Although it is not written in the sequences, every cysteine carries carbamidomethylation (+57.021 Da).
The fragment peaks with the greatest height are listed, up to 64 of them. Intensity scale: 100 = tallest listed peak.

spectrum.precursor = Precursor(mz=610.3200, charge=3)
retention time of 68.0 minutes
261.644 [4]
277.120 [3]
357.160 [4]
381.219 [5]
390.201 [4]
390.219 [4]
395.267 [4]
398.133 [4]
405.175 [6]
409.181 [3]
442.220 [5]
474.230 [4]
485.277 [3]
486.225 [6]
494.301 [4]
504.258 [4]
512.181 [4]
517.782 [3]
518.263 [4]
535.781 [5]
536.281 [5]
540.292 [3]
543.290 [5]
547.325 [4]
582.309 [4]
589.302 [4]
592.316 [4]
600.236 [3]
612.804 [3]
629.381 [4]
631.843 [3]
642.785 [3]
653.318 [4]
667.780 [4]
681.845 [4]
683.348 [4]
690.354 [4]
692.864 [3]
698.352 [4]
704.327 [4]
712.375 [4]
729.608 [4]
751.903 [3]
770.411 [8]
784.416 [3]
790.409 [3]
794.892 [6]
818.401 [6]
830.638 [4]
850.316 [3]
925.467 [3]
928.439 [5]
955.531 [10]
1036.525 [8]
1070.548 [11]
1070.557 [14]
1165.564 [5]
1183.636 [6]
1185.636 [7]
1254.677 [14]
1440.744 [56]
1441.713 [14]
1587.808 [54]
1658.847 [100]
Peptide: AVAFGEALDGKFEIYAK (0.99)
Chemical formula: C86H129N19O25 | Calculated mass: 1827.9407 Da | Intensity explained: 58% | Cleavages seen: 10 of 16 | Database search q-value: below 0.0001 | Taxon: Chryseobacterium nematophagum | Measured neutral mass: 1827.938 Da | Order taken from the database: A1-V2, G5-E6, G10-K11, F12-E13, Y15-K17
Ion assignments:
381.219 → y3
494.301 → y4
770.411 → y6
955.531 → y8
1070.548 → y9
535.781 → y9^2
1183.636 → y10
592.316 → y10^2
1254.677 → y11
1440.744 → y13
1587.808 → y14
1658.847 → y15
277.120 → internal FE
390.201 → internal FEI
405.175 → internal AFGE
536.281 → y9^2 iso1

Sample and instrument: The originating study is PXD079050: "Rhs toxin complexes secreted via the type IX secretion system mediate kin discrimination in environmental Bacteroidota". Sample species: Chryseobacterium nematophagum. Recorded for this sample: material: culture supernatant (secreted proteins); genotype: wild type; time: overnight culture; extract: TCA precipitation. Protease used: trypsin. Acquisition instrument: timsTOF HT.